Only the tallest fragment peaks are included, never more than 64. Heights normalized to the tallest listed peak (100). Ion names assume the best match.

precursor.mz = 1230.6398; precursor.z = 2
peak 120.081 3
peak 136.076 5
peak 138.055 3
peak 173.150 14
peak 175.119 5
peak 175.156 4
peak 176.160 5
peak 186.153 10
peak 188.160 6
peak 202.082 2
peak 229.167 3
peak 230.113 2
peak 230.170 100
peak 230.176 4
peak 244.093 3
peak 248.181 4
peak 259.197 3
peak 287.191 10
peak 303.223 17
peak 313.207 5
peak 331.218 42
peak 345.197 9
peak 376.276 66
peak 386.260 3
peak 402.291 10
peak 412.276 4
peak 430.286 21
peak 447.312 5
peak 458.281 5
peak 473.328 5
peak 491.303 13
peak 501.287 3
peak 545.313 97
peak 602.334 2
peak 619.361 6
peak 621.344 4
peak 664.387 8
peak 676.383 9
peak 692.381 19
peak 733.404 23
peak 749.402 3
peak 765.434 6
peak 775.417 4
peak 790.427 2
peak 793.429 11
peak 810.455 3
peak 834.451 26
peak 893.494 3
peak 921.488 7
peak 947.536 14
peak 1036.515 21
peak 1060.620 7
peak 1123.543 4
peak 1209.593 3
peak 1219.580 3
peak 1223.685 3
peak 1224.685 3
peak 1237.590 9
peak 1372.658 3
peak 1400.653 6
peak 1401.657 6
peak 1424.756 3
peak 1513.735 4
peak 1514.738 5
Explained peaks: {"immonium F": 120.08, "immonium Y": 136.08, "SN internal": 202.08, "TQ internal": 230.11, "intact tag": 230.17, "QD internal": 244.09, "a1": 303.22, "b1": 331.22, "y1": 376.28, "a2": 402.29, "b2-H2O": 412.28, "b2": 430.29, "y2": 491.30, "b3": 545.31, "y3-NH3": 602.33, "y3": 619.36, "a4": 664.39, "y4": 676.38, "b4": 692.38, "y5": 733.40, "a5": 765.43, "b5-H2O": 775.42, "b5": 793.43, "y6": 834.45, "a6": 893.49, "b6": 921.49, "y7": 947.54, "b7": 1036.52, "y8": 1060.62, "b8": 1123.54, "a9": 1209.59, "b9-H2O": 1219.58, "y9": 1223.69, "y9 M+1": 1224.69, "b9": 1237.59, "a10": 1372.66, "b10": 1400.65, "b10 M+1": 1401.66, "y11": 1424.76, "b11": 1513.74, "b11 M+1": 1514.74}
Top candidate: [TMT6plex]-TVDFTQDSNYLLTGGQDK[TMT6plex] (99%)
Modified residues: a TMT 6/10/11-plex tag on the N-terminus and a TMT 6/10/11-plex tag on K18
Protein: Serine-threonine kinase receptor-associated protein (STRAP, Q9Y3F4)
Protein's organism: Homo sapiens
Measured neutral mass: 2459.265 Da

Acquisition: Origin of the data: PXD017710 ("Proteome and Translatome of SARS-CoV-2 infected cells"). Species of origin: Homo sapiens. Sample conditions: run type: fraction series; material: cells; fraction: 4. Enzyme used for proteolysis: trypsin. Instrument used: Q Exactive HF. Fragmentation used: HCD.